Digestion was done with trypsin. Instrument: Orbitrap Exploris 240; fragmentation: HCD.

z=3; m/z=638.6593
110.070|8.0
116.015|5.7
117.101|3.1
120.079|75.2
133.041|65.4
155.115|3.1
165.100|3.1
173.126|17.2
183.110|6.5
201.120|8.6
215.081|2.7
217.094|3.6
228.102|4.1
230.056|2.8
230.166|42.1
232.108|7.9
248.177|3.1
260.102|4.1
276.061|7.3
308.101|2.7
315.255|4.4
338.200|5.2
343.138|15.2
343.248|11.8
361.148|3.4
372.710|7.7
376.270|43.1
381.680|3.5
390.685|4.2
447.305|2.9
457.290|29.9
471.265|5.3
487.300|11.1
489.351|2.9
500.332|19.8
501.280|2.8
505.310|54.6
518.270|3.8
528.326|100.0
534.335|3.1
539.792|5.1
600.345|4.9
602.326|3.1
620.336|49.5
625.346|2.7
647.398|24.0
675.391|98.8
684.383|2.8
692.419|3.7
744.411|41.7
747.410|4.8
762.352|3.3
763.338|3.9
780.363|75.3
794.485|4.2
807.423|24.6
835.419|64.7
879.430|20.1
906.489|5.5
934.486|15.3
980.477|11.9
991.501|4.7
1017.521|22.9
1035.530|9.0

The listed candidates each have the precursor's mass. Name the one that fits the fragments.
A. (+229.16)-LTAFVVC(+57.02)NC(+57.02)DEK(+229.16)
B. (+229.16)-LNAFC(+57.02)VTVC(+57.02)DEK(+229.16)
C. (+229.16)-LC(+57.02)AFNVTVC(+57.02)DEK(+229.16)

Result: B, (+229.16)-LNAFC(+57.02)VTVC(+57.02)DEK(+229.16).

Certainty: 0.99
Interpreted peaks: imm. F = 120.079 | imm. C(cam) = 133.041 | internal VT-CO = 173.126 | internal VT-H2O = 183.110 | internal VT = 201.120 | tag ion = 230.166 | internal C(+57.02)V-CO = 232.108 | internal C(+57.02)V = 260.102 | internal C(+57.02)D = 276.061 | internal FC(+57.02) = 308.101 | a1 = 315.255 | internal C(+57.02)VT-H2O = 343.138 | b1 = 343.248 | internal C(+57.02)VT = 361.148 | y1 = 376.270 | y4-H2O^2+ = 381.680 | y4^2+ = 390.685 | b2 = 457.290 | y2-H2O = 487.300 | a3 = 500.332 | y2 = 505.310 | b3 = 528.326 | y3-H2O = 602.326 | y3 = 620.336 | a4 = 647.398 | b4 = 675.391 | y4-H2O = 762.352 | y4-NH3 = 763.338 | y4 = 780.363 | a5 = 807.423 | b5 = 835.419 | y5 = 879.430 | a6 = 906.489 | b6 = 934.486 | y6 = 980.477 | b7-H2O = 1017.521 | b7 = 1035.530